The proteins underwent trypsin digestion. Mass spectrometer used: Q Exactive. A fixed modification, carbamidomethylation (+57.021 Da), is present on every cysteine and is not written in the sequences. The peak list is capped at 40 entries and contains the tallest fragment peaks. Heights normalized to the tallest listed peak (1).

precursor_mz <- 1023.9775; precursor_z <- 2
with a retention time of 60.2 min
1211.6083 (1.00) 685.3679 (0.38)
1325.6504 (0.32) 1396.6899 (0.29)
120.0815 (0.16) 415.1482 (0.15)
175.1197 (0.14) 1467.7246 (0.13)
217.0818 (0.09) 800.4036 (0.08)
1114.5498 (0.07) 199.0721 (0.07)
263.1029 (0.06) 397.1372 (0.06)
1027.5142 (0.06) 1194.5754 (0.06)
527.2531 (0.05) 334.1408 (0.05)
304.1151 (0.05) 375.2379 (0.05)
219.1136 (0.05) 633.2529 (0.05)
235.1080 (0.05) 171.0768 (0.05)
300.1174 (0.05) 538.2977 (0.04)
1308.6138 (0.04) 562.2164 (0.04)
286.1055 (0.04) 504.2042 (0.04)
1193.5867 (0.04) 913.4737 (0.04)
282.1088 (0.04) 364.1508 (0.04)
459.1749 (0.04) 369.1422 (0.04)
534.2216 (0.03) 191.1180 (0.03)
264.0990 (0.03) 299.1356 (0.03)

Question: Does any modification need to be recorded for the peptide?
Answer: No reportable modification.

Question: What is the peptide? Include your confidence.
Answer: ESTDFAANPSNIDFYTVR
Match confidence: 0.99

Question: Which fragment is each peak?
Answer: 175.1197 is y1, 375.2379 is y3, 538.2977 is y4, 685.3679 is y5, 800.4036 is y6, 913.4737 is y7, 1027.5142 is y8, 1114.5498 is y9, 1211.6083 is y10, 1325.6504 is y11, 1396.6899 is y12, 1467.7246 is y13, 217.0818 is b2, 1193.5867 is y10-H2O, 1194.5754 is y10-NH3, 1308.6138 is y11-NH3, 199.0721 is b2-H2O, 300.1174 is b3-H2O, 415.1482 is b4-H2O, 562.2164 is b5-H2O, 633.2529 is b6-H2O, 191.1180 is FA-CO internal, 219.1136 is FA internal, 235.1080 is DF-CO internal, 263.1029 is DF internal, 286.1055 is STD-H2O internal, 299.1356 is NPS internal, 304.1151 is STD internal, 334.1408 is DFA internal, 364.1508 is TDF internal, 120.0815 is imm(F)

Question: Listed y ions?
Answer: y1, y3, y4, y5, y6, y7, y8, y9, y10, y11, y12 and y13.

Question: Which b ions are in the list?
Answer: b2.

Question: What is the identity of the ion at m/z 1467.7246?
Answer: The signal at m/z 1467.7246 corresponds to y13, namely the last 13 residues (AANPSNIDFYTVR), charge 1+.